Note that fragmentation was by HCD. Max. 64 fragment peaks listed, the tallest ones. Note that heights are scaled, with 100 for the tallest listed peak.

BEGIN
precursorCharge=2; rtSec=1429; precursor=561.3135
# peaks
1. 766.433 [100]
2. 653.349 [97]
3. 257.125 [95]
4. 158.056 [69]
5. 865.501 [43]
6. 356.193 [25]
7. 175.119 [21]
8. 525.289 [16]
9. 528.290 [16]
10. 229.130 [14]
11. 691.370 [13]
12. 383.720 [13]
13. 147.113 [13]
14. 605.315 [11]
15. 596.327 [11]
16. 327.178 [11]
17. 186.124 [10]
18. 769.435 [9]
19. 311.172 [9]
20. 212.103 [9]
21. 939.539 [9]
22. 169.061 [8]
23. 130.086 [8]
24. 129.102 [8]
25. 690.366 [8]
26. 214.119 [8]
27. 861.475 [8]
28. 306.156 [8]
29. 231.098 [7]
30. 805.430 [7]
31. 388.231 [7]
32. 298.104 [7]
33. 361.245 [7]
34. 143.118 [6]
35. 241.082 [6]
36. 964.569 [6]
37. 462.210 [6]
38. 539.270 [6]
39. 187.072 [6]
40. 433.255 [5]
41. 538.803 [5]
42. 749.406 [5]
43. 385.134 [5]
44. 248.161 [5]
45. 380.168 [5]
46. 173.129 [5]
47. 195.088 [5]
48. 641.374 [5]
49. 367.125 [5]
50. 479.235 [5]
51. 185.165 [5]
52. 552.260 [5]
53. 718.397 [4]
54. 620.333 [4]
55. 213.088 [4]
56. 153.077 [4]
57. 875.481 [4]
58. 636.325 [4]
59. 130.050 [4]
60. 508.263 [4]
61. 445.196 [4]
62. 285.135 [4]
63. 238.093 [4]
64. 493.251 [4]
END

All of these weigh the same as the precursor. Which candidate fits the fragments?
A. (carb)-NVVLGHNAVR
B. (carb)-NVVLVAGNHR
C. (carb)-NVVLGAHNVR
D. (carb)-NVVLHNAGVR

C, namely (carb)-NVVLGAHNVR. The counts of b and y ions that match are 12 for A, 11 for B, 14 for C and 11 for D.

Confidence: high
Peak labels:
766.43  y7
653.35  y6
257.13  b2
158.06  b1
865.50  y8
356.19  b3
175.12  y1
525.29  y4
229.13  a2
383.72  y7++
596.33  y5
327.18  y6++
186.12  int NV-CO
214.12  int NV
388.23  y3
964.57  y9
433.26  y8++
749.41  y7-NH3
380.17  int GAHN
636.33  y6-NH3
508.26  y4-NH3